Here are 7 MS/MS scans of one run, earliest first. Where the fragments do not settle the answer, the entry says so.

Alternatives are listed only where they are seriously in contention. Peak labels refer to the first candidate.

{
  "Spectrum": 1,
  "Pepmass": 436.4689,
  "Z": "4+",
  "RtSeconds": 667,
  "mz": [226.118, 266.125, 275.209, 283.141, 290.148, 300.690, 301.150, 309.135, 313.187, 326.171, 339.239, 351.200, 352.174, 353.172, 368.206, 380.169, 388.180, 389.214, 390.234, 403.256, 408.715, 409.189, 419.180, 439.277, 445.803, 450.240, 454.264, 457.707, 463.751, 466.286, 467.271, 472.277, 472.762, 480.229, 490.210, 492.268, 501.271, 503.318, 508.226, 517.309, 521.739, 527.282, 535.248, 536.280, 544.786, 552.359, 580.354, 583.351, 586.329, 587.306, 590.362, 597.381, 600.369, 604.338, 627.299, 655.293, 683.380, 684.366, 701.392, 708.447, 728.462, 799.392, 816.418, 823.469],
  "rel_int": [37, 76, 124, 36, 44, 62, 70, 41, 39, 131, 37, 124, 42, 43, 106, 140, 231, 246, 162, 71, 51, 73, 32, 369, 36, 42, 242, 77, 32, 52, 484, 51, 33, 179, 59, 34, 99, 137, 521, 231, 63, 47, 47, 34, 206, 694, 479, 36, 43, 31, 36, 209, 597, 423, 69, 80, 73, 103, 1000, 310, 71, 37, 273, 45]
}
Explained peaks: y(2) at 290.148; y(3) at 389.214; y(4) at 517.309; y(5) at 604.338; y(6) at 701.392; y(6) 2+ at 351.200; y(7) at 816.418; y(7) 2+ at 408.715; y(8) 2+ at 472.762; y(9) 2+ at 501.271; y(10) 2+ at 544.786; b(3) at 266.125; b(5) at 380.169; b(7) at 508.226; b(8) at 655.293; b(12) 2+ at 521.739; y(5)-H2O at 586.329; y(6)-H2O at 683.380; y(6)-NH3 at 684.366; y(7)-NH3 at 799.392; y(8)-H2O 2+ at 463.751; y(9)-H2O 2+ at 492.268; y(10)-NH3 2+ at 536.280; b(6)-H2O at 419.180; b(7)-H2O at 490.210; a(5) at 352.174; a(7) at 480.229; a(8) at 627.299; int(GKD) at 301.150; int(PSK) at 313.187; int(SGKD) at 388.180; int(PSKVD) at 527.282
Proposed sequence: GAHGGGAFSGKDPSKVDR (99%)
Chemical formula: C73H115N25O25
Precursor error: -1.8 ppm
Share of listed intensity explained: 49%

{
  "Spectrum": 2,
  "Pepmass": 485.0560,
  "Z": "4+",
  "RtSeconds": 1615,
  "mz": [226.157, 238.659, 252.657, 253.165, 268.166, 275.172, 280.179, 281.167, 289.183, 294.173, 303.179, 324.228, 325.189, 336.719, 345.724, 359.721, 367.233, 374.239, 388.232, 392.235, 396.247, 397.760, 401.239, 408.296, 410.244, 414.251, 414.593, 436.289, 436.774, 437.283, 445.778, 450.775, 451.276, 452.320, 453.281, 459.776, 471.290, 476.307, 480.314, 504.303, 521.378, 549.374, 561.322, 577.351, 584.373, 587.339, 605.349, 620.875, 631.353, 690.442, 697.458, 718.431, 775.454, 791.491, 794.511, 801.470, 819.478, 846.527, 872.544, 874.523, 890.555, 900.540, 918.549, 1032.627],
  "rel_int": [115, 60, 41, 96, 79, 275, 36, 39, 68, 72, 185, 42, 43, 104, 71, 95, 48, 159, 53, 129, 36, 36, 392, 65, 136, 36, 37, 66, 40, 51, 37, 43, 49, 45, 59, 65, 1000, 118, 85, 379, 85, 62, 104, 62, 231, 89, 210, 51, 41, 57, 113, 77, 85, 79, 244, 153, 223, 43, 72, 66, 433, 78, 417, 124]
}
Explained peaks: y(3) at 275.172; y(4) at 374.239; y(5) at 471.290; y(6) at 584.373; y(7) at 697.458; y(8) at 794.511; y(8) 2+ at 397.760; b(4) at 504.303; b(4) 2+ at 252.657; b(5) at 605.349; b(5) 2+ at 303.179; b(6) at 718.431; b(6) 2+ at 359.721; b(7) at 819.478; b(7) 2+ at 410.244; b(8) at 918.549; b(8) 2+ at 459.776; b(11) 2+ at 620.875; b(11) 3+ at 414.251; b(2)-NH3 at 253.165; b(5)-H2O at 587.339; b(5)-H2O 2+ at 294.173; b(7)-H2O at 801.470; b(7)-H2O 2+ at 401.239; b(8)-H2O at 900.540; b(8)-H2O 2+ at 450.775; a(4) at 476.307; a(5) at 577.351; a(6) at 690.442; a(7) at 791.491; a(8) at 890.555; int(PVA) at 268.166; int(PLI) at 324.228; int(PKPL) at 436.289; int(KPLI) at 452.320; int(PKPLI) at 549.374; b(8)-H2O 2+ 13C at 451.276
Proposed sequence: LRPHTLTVPKPLIPVAGK (99%)
Chemical formula: C91H157N25O21
Precursor error: -1.9 ppm
Share of listed intensity explained: 77%

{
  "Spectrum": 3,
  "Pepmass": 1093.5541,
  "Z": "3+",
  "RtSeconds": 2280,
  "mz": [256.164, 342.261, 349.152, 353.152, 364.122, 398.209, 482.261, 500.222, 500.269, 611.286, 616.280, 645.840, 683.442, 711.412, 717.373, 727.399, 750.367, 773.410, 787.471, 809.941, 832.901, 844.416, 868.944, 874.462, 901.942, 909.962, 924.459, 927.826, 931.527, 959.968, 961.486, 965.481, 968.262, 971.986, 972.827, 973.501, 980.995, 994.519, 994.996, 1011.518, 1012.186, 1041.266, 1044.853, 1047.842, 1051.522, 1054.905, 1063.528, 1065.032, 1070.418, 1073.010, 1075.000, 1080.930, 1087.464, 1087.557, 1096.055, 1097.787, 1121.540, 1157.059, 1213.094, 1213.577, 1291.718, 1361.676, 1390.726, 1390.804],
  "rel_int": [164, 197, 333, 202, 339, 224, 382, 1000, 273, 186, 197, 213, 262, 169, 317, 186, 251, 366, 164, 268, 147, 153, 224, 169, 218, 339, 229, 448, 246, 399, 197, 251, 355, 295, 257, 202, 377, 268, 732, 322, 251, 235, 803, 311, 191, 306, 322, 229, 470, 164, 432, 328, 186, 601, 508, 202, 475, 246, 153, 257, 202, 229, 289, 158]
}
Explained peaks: y(12) 2+ at 645.840; y(15) 2+ at 773.410; y(27) 3+ at 972.827; b(4) at 500.222; b(18) 2+ at 994.996; b(19) 2+ at 1063.528; b(22) 2+ at 1213.094; p-H2O 3+ at 1087.557
Proposed sequence: FTNHPFVTAENKFEALAAHDAIVETHGALK (60%); else something unlisted (40%)

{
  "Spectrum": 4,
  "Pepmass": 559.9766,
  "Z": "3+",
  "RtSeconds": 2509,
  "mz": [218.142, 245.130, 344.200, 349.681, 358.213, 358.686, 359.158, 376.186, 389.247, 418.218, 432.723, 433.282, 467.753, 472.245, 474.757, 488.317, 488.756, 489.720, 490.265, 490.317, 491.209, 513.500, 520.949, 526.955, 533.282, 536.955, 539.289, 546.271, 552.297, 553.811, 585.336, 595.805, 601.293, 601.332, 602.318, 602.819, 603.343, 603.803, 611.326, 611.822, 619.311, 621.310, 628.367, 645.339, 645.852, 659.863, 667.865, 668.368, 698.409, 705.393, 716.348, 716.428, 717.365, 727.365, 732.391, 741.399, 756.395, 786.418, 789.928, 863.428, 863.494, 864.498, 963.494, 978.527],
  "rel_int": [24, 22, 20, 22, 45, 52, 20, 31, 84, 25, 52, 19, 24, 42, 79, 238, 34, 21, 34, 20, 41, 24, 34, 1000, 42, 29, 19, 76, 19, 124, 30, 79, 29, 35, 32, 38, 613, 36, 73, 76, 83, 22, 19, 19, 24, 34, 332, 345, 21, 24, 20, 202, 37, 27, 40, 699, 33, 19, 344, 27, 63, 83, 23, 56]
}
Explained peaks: y(3) at 389.247; y(4) at 488.317; y(5) at 603.343; y(6) at 716.428; y(7) at 863.494; y(8) at 978.527; y(9) 2+ at 553.811; y(10) 2+ at 611.326; y(11) 2+ at 667.865; y(12) 2+ at 741.399; y(13) 2+ at 789.928; y(13) 3+ at 526.955; b(3) at 344.200; b(10) 2+ at 595.805; b(11) 2+ at 645.339; y(5)-H2O at 585.336; y(6)-H2O at 698.409; y(10)-H2O 2+ at 602.318; y(10)-NH3 2+ at 602.819; y(12)-H2O 2+ at 732.391; int(PFL) at 358.213; int(FLD) at 376.186; int(DFLD) at 491.209; int(PFLDK) at 601.332; y(10) 2+ 13C at 611.822; y(11) 2+ 13C at 668.368
Proposed sequence: VPFLDKDFLDVTIR (99%)
Chemical formula: C79H124N18O22
Precursor error: -3.4 ppm
Share of listed intensity explained: 79%

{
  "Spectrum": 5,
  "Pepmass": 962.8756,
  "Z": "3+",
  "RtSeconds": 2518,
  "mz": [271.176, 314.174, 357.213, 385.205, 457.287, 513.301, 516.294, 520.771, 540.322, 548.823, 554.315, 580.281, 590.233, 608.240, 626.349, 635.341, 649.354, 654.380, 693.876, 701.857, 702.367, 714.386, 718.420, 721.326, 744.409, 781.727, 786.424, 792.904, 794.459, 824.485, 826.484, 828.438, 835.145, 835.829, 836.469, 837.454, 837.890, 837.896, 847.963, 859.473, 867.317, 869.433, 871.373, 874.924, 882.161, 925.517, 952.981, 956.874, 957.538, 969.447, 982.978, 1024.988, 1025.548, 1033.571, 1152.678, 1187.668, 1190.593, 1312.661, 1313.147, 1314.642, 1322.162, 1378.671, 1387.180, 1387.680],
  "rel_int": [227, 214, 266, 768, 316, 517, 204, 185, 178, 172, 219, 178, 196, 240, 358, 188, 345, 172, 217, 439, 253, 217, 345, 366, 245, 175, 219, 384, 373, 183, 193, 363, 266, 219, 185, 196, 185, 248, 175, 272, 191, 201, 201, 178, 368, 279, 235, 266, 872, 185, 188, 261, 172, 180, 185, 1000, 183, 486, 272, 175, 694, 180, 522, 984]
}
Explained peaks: y(4) at 457.287; y(7) at 794.459; y(8) at 925.517; y(23) 2+ at 1187.668; b(3) at 314.174; b(4) at 385.205; b(5) at 513.301; b(8) at 824.485; b(13) 2+ at 654.380; b(14) 2+ at 718.420; b(18)-H2O 2+ at 859.473; a(4) at 357.213; p-H2O 3+ at 956.874; int(AAK) at 271.176
Proposed sequence: IEAAKPTIDAILAQGGSVILMSHLGRPK (90%)
Chemical formula: C128H220N36O37S
Precursor error: -3.8 ppm
Share of listed intensity explained: 27%

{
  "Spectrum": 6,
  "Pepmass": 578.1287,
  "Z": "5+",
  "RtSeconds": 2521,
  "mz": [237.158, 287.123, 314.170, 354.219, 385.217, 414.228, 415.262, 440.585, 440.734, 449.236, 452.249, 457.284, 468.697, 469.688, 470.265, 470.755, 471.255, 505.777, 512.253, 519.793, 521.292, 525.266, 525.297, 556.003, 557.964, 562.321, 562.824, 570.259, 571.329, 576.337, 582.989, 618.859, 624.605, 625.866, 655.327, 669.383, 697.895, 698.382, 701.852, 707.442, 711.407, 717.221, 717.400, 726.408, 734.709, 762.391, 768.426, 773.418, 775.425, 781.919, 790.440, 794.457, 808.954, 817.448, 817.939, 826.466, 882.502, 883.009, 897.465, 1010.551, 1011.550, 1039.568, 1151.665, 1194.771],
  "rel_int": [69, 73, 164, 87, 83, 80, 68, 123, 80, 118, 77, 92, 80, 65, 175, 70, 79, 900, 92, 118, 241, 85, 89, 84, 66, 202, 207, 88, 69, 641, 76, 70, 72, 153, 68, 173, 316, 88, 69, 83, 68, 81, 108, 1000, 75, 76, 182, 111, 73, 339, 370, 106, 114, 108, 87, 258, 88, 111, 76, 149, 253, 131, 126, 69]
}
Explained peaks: y(4) at 457.284; y(6) at 707.442; y(6) 2+ at 354.219; y(7) at 794.457; y(9) 2+ at 519.793; y(10) at 1151.665; y(10) 2+ at 576.337; y(11) 2+ at 625.866; y(12) 2+ at 669.383; y(13) 2+ at 697.895; y(14) 2+ at 726.408; y(15) 2+ at 790.440; y(17) 2+ at 882.502; b(3) at 314.170; b(7) at 711.407; b(9) 2+ at 470.265; b(10) at 1010.551; b(10) 2+ at 505.777; b(11) 2+ at 562.321; b(12) 2+ at 618.859; b(16) 2+ at 775.425; y(14)-H2O 2+ at 717.400; y(15)-NH3 2+ at 781.919; y(16)-NH3 2+ at 817.448; b(11) 2+ 13C at 562.824; y(17) 2+ 13C at 883.009
Proposed sequence: IEAAKPTIDAILAQGGSVILMSHLGRPK (99%)
Chemical formula: C128H220N36O37S
Precursor error: -3.1 ppm
Share of listed intensity explained: 62%

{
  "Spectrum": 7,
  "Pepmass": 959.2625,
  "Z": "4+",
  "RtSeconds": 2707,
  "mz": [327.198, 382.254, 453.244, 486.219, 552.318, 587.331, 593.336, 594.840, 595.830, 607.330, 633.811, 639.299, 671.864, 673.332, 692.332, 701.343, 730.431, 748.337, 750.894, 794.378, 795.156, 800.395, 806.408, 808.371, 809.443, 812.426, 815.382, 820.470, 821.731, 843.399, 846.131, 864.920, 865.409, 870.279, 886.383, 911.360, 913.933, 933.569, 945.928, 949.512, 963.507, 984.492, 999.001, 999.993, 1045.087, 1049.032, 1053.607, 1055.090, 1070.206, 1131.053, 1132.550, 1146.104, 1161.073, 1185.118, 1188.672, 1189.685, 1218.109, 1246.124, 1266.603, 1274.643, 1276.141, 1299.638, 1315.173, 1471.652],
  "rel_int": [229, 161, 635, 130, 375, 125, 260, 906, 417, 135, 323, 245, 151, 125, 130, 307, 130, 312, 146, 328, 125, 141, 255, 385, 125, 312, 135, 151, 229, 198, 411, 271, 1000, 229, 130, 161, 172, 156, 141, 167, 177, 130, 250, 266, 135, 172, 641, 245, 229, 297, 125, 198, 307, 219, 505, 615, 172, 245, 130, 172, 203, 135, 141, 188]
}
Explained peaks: y(11) at 1188.672; y(11) 2+ at 594.840; y(20) 2+ at 1053.607; b(15) 2+ at 808.371; b(16) 2+ at 864.920; y(20)-NH3 2+ at 1045.087; b(25)-NH3 2+ at 1315.173; y(11) 13C at 1189.685
Proposed sequence: YFNPVGAHETAEIGELPLGVPQNLVPFITQTGVGLR (60%); else something unlisted (40%)

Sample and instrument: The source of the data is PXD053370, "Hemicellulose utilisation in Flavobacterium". Origin (species): Flavobacterium sp. F52. Peptides were generated by digestion with trypsin. The mass spectrometer used for acquisition was Orbitrap Fusion.